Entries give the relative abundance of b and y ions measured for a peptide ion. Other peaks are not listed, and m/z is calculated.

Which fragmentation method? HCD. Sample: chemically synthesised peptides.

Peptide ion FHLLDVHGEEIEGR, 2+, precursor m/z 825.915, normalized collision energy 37
{285.135, 999} b2
{398.219, 400} b3
{232.140, 190} y2
{789.374, 170} y7
{926.433, 140} y8
{1025.501, 130} y9
{175.119, 120} y1
{1140.528, 80} y10
{474.267, 70} y4
{603.310, 70} y5
{1253.612, 70} y11
{626.330, 60} b5
{1366.696, 40} y12
{361.183, 30} y3
{463.720, 30} y8^2+
{725.398, 20} b6
{732.352, 20} y6
{511.303, 10} b4
{513.254, 10} y9^2+

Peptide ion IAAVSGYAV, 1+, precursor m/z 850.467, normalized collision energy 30
{256.166, 999} b3
{185.128, 320} b2
{662.351, 190} b7
{355.234, 140} b4
{499.287, 140} b6
{189.123, 110} y2
{496.240, 90} y5
{442.266, 70} b5
{733.388, 70} b8
{352.187, 60} y3
{595.309, 50} y6

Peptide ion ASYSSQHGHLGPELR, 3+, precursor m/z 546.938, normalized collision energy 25
{659.337, 999} y12^2+
{740.868, 869} y13^2+
{615.821, 340} y11^2+
{784.384, 240} y14^2+
{159.076, 200} b2
{571.320, 180} y5
{508.275, 120} y9^2+
{288.203, 110} y2
{478.204, 90} b9^2+
{676.305, 90} b13^2+
{534.747, 70} b10^2+
{684.404, 70} y6
{514.298, 60} y4
{439.746, 50} y8^2+
{563.257, 50} b11^2+
{572.305, 50} y10^2+
{409.172, 30} b4
{322.140, 20} b3
{342.706, 20} y6^2+
{878.484, 20} y8
{955.402, 20} b9
{175.119, 10} y1
{732.847, 10} b14^2+
{761.321, 10} b7

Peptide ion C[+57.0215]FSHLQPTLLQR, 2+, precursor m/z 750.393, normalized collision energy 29
{727.446, 999} y6
{855.505, 719} y7
{968.589, 509} y8
{553.327, 350} y9^2+
{773.340, 350} b6
{645.281, 280} b5
{532.197, 230} b4
{596.844, 200} y10^2+
{1192.680, 160} y10
{1105.648, 130} y9
{175.119, 110} y1
{308.106, 110} b2
{395.138, 80} b3
{670.378, 50} y11^2+
{1197.609, 40} b10
{303.178, 30} y2
{416.262, 30} y3

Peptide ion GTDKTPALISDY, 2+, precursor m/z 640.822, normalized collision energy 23
{897.504, 999} b9
{784.420, 829} b8
{384.140, 709} y3
{182.081, 659} y1
{297.108, 420} y2
{449.256, 320} b9^2+
{984.536, 260} b10
{497.224, 250} y4
{1099.563, 210} b11
{671.336, 170} b7
{550.285, 140} b11^2+
{492.772, 130} b10^2+
{778.398, 130} y7
{503.246, 120} b5
{392.714, 100} b8^2+
{402.198, 90} b4
{610.308, 70} y5
{159.076, 40} b2
{1122.568, 40} y10
{600.299, 20} b6
{681.345, 10} y6
{1007.541, 10} y9

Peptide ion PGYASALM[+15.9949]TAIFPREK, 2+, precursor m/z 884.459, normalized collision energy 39
{155.081, 999} b2
{318.145, 979} b3
{961.547, 450} y8
{529.309, 390} y4
{147.113, 370} y1
{389.182, 370} b4
{676.378, 360} y5
{860.499, 340} y7
{789.462, 220} y6
{547.251, 140} b6
{476.214, 120} b5
{660.335, 110} b7
{276.155, 90} y2
{1108.582, 90} y9

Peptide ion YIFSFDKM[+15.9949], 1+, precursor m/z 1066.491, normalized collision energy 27
{294.148, 999} y2
{790.344, 969} y6
{409.175, 819} y3
{643.276, 749} y5
{773.350, 689} b6
{277.155, 669} b2
{556.244, 549} y4
{901.445, 549} b7
{424.223, 430} b3
{511.255, 400} b4
{658.324, 140} b5
{166.053, 70} y1
{903.428, 70} y7

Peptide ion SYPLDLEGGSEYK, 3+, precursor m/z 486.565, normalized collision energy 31
{640.294, 999} y6
{310.176, 799} y2
{997.447, 300} y9
{251.103, 290} b2
{769.336, 260} y7
{604.296, 250} y11^2+
{147.113, 240} y1
{583.272, 130} y5
{882.420, 130} y8
{1110.531, 110} y10
{576.266, 90} b5
{348.155, 60} b3
{526.251, 60} y4
{689.350, 60} b6

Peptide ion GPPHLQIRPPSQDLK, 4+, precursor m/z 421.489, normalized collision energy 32
{260.197, 999} y2
{647.878, 699} y11^2+
{147.113, 519} y1
{510.291, 500} y13^3+
{477.940, 450} y12^3+
{155.081, 280} b2
{591.336, 260} y10^2+
{716.407, 250} y12^2+
{784.420, 110} y7
{527.306, 100} y9^2+
{375.224, 50} y3
{389.193, 40} b4
{470.764, 40} y8^2+
{590.833, 40} b11^2+
{1181.664, 40} y10
{502.277, 30} b5
{542.642, 30} y14^3+
{590.314, 30} y5
{1053.605, 30} y9
{392.714, 20} y7^2+
{450.264, 20} b8^2+
{498.791, 20} b9^2+
{687.367, 20} y6
{712.376, 20} b13^2+
{1294.748, 20} y11
{503.282, 10} y4
{940.521, 10} y8